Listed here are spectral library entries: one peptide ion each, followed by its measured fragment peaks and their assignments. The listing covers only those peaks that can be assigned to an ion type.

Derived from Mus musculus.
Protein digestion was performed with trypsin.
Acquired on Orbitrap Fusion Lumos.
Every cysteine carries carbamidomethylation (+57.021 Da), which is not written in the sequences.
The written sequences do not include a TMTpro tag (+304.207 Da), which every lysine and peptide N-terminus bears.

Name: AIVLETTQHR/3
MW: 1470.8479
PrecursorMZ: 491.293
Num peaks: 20
102.055 111 imm E
110.072 527 imm H
112.087 51 imm R-17
175.120 524 y1
295.154 58 y2-17
305.215 161 tag ion
312.179 69 y2
348.260 79 a1
376.253 793 b1
440.239 117 y3
461.342 107 a2
489.337 999 b2
541.287 165 y4
588.406 734 b3
625.310 99 y5-17
642.335 331 y5
701.490 75 b4
753.366 123 y6-18
771.375 353 y6
884.458 139 y7
Conf.: firm

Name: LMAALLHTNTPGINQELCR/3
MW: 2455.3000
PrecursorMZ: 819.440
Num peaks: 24
110.072 999 imm H
175.120 103 y1
305.216 198 tag ion
318.126 40 y2-17
390.307 74 a1
418.300 250 b1
448.242 62 y3
549.345 116 b2
569.351 39 b8-18(2+)
620.376 255 b3
626.374 43 b9-18(2+)
691.418 686 b4
776.503 49 a5
804.502 573 b5
917.588 285 b6
932.463 41 y7
989.492 54 y8
1069.522 53 y9-17
1086.542 475 y9
1187.605 113 y10
1301.631 124 y11
1385.676 38 y12-17
1402.694 140 y12
1539.740 52 y13
Conf.: firm

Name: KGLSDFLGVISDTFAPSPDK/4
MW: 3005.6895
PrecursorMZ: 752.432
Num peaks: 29
120.081 407 imm F
157.098 102 int GV
173.128 28 int LS-28
185.094 82 int PS
201.124 39 int LS
217.083 24 int DT
286.105 51 int SDT-18
304.118 30 int SDT
305.216 48 tag ion
332.206 297 y3(2+)
375.720 47 y4(2+)
424.246 42 y5(2+)
451.322 235 y1
454.317 50 b3(2+)
555.349 287 b5(2+)
566.347 141 y2
628.882 307 b6(2+)
663.403 338 y3
685.425 157 b7(2+)
713.933 999 b8(2+)
737.517 29 b1
750.436 106 y4
763.468 579 b9(2+)
820.011 121 b10(2+)
847.491 294 y5
863.528 33 b11(2+)
921.046 72 b12(2+)
962.562 78 b13-18(2+)
1256.765 29 b6
Conf.: firm